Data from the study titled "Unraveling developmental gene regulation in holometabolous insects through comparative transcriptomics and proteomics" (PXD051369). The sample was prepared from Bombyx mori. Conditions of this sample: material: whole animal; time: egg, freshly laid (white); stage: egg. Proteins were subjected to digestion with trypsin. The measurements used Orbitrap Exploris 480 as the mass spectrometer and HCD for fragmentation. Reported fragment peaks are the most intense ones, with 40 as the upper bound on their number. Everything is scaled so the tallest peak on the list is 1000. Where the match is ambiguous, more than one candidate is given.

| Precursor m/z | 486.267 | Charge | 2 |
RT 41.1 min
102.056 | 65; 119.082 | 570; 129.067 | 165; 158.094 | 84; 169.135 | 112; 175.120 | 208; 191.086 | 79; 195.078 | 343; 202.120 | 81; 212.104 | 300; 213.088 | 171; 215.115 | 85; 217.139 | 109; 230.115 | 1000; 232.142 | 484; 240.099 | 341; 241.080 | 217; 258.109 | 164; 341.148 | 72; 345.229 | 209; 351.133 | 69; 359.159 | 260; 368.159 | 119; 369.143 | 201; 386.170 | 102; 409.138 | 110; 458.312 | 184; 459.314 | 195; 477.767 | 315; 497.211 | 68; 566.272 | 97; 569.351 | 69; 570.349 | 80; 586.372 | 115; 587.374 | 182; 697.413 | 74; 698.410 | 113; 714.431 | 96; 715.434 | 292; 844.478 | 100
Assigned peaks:
immonium E	102.056
y(1)-NH3	158.094
y(1)	175.120
y(2)-NH3	215.115
a(2)	230.115
y(2)	232.142
b(2)-H2O	240.099
b(2)-NH3	241.080
b(2)	258.109
y(3)	345.229
b(3)-H2O	368.159
b(3)-NH3	369.143
b(3)	386.170
y(4)	458.312
y(5)	586.372
y(6)	714.431
Top hit: QEQQLIGR [probable, 90%]
Modified residues: none | Formula: C40H70N14O14 | Order taken from the database: Q1-E2